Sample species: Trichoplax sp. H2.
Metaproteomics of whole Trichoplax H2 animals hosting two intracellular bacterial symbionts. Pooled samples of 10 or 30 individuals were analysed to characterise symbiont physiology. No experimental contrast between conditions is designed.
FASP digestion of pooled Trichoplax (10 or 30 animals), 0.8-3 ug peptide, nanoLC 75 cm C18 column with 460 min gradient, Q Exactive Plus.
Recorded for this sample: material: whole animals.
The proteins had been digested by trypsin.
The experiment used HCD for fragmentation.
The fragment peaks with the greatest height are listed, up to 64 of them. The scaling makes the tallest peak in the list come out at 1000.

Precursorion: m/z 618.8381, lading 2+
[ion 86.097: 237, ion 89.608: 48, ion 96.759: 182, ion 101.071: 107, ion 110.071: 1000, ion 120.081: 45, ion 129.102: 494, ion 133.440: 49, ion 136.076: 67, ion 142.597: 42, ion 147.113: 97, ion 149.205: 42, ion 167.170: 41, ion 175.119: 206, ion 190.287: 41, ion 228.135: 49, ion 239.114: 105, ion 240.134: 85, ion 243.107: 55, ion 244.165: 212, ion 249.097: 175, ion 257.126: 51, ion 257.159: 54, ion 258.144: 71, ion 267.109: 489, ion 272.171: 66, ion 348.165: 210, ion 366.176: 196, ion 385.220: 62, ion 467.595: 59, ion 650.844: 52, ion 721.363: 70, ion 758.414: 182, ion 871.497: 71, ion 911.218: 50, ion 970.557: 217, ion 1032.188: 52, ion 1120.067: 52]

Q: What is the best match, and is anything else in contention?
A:
* HEVINQLQQK [very high]

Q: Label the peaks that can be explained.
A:
immonium L/I 86.097
immonium Q 101.071
immonium H 110.071
y1-H2O 129.102
y1 147.113
internal-IN 228.135
a2 239.114
internal-NQ 243.107
b2-H2O 249.097
internal-QQ 257.126
y2-H2O 257.159
y2-NH3 258.144
b2 267.109
b3-H2O 348.165
b3 366.176
y3-H2O 385.220
b6 721.363
y6 758.414
y7 871.497
y8 970.557